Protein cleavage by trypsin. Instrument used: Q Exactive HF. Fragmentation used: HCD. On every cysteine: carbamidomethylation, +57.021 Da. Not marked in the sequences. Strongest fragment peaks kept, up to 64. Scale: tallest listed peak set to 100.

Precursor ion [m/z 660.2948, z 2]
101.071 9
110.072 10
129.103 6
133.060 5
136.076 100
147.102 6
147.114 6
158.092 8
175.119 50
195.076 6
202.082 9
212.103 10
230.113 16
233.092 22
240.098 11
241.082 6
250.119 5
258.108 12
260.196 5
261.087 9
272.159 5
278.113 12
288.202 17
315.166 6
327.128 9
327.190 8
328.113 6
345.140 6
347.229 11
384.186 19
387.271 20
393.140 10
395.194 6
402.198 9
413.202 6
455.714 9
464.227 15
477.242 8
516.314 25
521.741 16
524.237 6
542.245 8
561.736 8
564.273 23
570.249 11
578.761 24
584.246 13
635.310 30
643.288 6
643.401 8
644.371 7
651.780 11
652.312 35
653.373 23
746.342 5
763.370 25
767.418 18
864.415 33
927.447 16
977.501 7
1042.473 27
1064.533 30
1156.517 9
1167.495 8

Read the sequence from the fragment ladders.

Neutral mass 1318.575 Da (precursor m/z 660.2948, 2+).

The y-ion series, read from the C-terminus, with a start of 19.018 (water plus a proton):
y1 175.119: +156.101 = R
y2 288.202: +113.083 = L/I
y3 387.271: +99.069 = V
y4 516.314: +129.043 = E
y5 653.373: +137.059 = H
y6 767.418: +114.045 = N
y7 927.447: +160.029 = C(+57.02)
y8 1042.473: +115.026 = D
y9 1156.517: +114.044 = N
From the last y ion to the whole peptide (MH+): 163.07 = Y

Beginning at a proton (1.007), read the b ions from the N-terminus:
b2 278.113: +277.106 = perhaps N + Y (order unknown)
b3 393.140: +115.027 = D

The matching sequence is YNDCNHEVLR, which has a calculated mass of 1318.572 Da. The ladders do not distinguish L from I.

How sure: 0.99
Peak assignments: 110.072 (Imm-H), 136.076 (Imm-Y), 158.092 (y1-17), 175.119 (y1), 250.119 (a2), 261.087 (b2-17), 278.113 (b2), 288.202 (y2), 327.190 (y5^2), 387.271 (y3), 393.140 (b3), 455.714 (y7-17^2), 464.227 (y7^2), 516.314 (y4), 521.741 (y8^2), 570.249 (y9-17^2), 578.761 (y9^2), 651.780 (precursor-17^2), 653.373 (y5), 767.418 (y6), 927.447 (y7), 1042.473 (y8), 1156.517 (y9)